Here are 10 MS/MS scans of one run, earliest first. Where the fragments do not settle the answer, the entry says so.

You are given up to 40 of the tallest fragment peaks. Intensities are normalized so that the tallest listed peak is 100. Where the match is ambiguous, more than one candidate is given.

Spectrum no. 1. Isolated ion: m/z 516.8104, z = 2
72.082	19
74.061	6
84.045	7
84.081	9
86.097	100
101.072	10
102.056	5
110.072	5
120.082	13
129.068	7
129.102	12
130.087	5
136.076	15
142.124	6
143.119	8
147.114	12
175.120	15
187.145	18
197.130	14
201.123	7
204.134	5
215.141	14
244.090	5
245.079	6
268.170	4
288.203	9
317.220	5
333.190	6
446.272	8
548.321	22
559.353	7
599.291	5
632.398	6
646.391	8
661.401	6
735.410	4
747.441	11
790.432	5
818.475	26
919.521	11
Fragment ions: y(1) (175.120), y(3) (333.190), y(4) (446.272), y(5) (559.353), y(6) (646.391), y(7) (747.441), y(8) (818.475), y(9) (919.521), b(2) (215.141), b(2)-H2O (197.130), b(3)-H2O (268.170), a(2) (187.145), SL internal (201.123), immonium T (74.061), immonium L/I (86.097)
Top candidate: ITATSLLGTR (99%)
Modified residues: none | Elemental formula: C44H81N13O15 | Calculated monoisotopic mass: 1031.5975 Da | Backbone bonds with an ion: 8 of 9 | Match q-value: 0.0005 | Cleavage: one end was not made by the enzyme

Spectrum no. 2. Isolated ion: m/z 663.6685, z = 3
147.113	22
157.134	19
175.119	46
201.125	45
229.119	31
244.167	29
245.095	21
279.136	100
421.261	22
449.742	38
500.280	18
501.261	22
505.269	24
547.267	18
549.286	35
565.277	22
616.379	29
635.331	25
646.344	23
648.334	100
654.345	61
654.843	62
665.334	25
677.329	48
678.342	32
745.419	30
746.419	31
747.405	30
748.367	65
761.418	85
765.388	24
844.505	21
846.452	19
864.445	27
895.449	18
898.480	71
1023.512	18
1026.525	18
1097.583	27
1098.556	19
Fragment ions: y(1) (147.113), y(2) (244.167), y(4) (505.269), y(6) (677.329), y(7) (748.367), y(8) (895.449), b(7) (765.388), b(8) (864.445), b(8)-H2O (846.452)
Top candidate: EQLHVSAVETFAN(+0.98)GNFPK (75%); else EQLHVSAVETFANGN(+0.98)FPK (10%); else anything else (15%)
The fragments leave the site open.

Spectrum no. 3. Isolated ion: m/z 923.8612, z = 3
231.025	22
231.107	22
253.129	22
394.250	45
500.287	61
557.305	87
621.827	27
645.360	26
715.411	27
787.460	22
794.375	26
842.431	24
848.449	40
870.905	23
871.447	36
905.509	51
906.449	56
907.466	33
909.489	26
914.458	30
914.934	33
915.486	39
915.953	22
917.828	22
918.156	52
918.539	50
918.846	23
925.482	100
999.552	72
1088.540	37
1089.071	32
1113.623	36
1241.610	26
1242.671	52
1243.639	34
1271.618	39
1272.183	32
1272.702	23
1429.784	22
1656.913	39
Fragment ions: -
Top candidate: none found

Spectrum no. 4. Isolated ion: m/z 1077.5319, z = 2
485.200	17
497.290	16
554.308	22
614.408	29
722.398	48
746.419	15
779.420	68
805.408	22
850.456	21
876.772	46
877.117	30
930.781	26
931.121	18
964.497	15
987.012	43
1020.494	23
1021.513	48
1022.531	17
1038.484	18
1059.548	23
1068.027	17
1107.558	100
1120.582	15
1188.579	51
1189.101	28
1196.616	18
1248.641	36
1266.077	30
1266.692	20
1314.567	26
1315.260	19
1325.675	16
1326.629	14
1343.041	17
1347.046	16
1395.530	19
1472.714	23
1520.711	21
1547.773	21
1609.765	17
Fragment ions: -
Top candidate: unknown

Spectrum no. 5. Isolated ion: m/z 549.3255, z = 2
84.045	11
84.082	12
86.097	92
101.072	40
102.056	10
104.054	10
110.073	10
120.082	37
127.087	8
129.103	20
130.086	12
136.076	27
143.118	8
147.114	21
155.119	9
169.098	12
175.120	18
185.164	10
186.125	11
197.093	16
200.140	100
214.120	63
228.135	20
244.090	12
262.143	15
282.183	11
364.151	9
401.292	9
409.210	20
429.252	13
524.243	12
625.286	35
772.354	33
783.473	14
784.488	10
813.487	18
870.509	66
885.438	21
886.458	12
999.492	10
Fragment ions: y(1) (175.120), y(3) (401.292), y(7) (813.487), y(8) (870.509), b(2) (228.135), a(1) (101.072), a(2) (200.140), immonium L/I (86.097)
Top candidate: (+57.02)-AVGPSLDLLR (35%); else anything else (65%)

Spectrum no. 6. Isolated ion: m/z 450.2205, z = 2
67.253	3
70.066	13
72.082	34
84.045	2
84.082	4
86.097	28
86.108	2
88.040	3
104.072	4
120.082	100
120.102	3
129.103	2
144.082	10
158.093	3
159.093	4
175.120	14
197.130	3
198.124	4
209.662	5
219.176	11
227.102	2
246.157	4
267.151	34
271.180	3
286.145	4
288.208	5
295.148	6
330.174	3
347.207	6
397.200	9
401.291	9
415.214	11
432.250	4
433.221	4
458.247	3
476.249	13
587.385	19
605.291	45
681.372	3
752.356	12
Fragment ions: y(1) (175.120), y(2) (246.157), y(3) (347.207), y(4) (476.249), y(5) (605.291), y(6) (752.356), b(2) (295.148), y(1)-NH3 (158.093), y(3)-NH3 (330.174), a(2) (267.151), immonium E-H2O (84.045), immonium F (120.082)
Top candidate: FFEETAR (99%)
Modified residues: none | Elemental formula: C41H58N10O13 | Calculated monoisotopic mass: 898.4185 Da | Backbone bonds with an ion: 6 of 6 | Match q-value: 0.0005 | Cleavage: one end was not made by the enzyme

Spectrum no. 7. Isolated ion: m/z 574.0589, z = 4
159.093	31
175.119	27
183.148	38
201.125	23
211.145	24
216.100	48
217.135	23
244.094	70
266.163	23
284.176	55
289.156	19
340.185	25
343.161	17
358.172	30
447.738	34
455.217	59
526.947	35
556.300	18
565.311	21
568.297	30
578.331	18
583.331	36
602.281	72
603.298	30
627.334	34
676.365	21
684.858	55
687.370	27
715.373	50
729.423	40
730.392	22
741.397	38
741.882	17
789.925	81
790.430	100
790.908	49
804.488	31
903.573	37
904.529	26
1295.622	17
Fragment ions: y(2) (284.176), y(4) (583.331), y(10)²⁺ (627.334), y(11)²⁺ (684.858), y(12)²⁺ (741.397), y(13)²⁺ (789.925), y(13)³⁺ (526.947), b(5) (602.281), b(6) (715.373), y(2)-H2O (266.163), a(2) (217.135), PLED internal (455.217), immonium W (159.093), y(13)²⁺ M+1 (790.430)
Top candidate: FPLEDIPLDEK(+14.02)EAAQWLHK (20%); else FPLEDIPLDE(+14.02)KEAAQWLHK (10%); else FPLEDIPLDEKE(+14.02)AAQWLHK (10%); else anything else (60%)
The fragments leave the site open.

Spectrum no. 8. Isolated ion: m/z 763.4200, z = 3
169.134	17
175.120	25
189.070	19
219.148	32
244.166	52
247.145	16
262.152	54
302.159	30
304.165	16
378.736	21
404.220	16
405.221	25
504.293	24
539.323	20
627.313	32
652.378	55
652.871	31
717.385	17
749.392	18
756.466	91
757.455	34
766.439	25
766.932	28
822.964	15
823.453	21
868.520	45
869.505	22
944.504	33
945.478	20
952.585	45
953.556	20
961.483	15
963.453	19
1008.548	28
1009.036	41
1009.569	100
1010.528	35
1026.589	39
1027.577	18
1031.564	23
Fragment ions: y(1) (175.120), y(2) (304.165), y(5) (627.313), y(12)²⁺ (652.378), y(14)²⁺ (766.439), y(15)²⁺ (822.964), y(17)²⁺ (944.504), b(2) (189.070), b(3) (302.159)
Top candidate: MGLVDQLVEPLGPGLK(+14.02)PPEER (35%); else anything else (65%)

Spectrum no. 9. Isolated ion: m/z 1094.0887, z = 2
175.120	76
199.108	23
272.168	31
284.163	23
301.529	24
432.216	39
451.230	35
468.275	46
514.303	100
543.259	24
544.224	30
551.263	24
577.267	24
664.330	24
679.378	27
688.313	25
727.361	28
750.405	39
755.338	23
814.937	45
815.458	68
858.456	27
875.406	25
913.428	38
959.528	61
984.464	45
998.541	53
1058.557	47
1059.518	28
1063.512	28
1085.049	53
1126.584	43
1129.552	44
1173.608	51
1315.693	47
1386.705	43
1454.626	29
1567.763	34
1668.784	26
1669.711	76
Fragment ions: y(1) (175.120), y(8) (858.456), y(9) (959.528), y(11) (1173.608), y(15)²⁺ (814.937), b(7) (688.313), b(11) (1129.552), b(14) (1386.705)
Top candidate: GLVSSDELAK(+14.02)DVTGAEALLER (35%); else anything else (65%)

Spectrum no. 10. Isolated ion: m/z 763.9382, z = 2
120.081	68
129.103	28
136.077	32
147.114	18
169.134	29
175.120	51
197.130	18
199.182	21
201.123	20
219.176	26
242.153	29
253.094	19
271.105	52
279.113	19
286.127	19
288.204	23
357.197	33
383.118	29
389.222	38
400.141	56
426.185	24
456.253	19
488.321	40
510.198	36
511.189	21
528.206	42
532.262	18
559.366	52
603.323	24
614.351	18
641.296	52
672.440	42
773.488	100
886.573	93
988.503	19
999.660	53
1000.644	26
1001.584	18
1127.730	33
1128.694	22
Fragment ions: y(1) (175.120), y(2) (288.204), y(4) (488.321), y(5) (559.366), y(6) (672.440), y(7) (773.488), y(8) (886.573), y(9) (999.660), y(10) (1127.730), b(2) (271.105), b(3) (400.141), b(4) (528.206), b(5) (641.296), b(2)-H2O (253.094), b(3)-NH3 (383.118), b(4)-H2O (510.198), SI internal (201.123), QL internal (242.153)
Top candidate: (+27.99)-NQEQLLTLASILR (85%); else anything else (15%)
Modified residues: formylation on the N-terminus | Elemental formula: C66H115N19O22 | Calculated monoisotopic mass: 1525.8464 Da | Backbone bonds with an ion: 10 of 12 | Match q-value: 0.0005

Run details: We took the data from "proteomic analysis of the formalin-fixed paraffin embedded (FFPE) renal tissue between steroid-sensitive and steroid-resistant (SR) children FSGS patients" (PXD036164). The sample under study is from Homo sapiens. Experimental condition: material: kidney biopsy, formalin-fixed paraffin-embedded; clinical group: focal segmental glomerulosclerosis (children). Proteins were subjected to digestion with trypsin. Setup: Q Exactive HF, HCD.